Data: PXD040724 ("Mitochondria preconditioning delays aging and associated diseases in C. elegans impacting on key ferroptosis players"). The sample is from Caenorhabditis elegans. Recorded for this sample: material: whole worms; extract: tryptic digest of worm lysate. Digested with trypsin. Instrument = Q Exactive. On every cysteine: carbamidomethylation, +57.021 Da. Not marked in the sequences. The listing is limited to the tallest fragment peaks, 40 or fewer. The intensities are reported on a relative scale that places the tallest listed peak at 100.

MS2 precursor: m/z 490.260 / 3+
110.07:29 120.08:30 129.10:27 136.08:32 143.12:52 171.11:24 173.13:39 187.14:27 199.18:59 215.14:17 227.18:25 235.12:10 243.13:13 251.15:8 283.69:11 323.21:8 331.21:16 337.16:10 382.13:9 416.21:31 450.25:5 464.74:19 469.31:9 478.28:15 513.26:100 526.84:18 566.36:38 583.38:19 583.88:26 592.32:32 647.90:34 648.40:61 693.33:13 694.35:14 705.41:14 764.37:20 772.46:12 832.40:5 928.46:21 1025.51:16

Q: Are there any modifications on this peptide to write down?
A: The answer is no.

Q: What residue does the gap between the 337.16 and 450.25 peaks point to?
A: The spacing of 113.09 matches leucine or isoleucine (L/I), whose residue mass is 113.08.

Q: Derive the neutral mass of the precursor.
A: 1467.758 Da, from (m/z − 1.00728) × 3.

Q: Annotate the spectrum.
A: 331.21 y3 +GVR; 478.28 y4 +F; 592.32 y5 +N; 705.41 y6 +L; 337.16 b4; 450.25 b5 +L; 693.33 b7 +QD; 764.37 b8 +A; 110.07 imm H; 120.08 imm F

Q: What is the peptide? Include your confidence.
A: {"GAHALQDALNFGVR": "secure, 99%"}

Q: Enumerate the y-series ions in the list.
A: y3, y4, y5 and y6.

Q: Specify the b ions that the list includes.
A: b4, b5, b7 and b8.

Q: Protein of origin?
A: Trifunctional purine biosynthetic protein adenosine-3 (CELE_F38B6.4, Q20143), residues 901 to 914.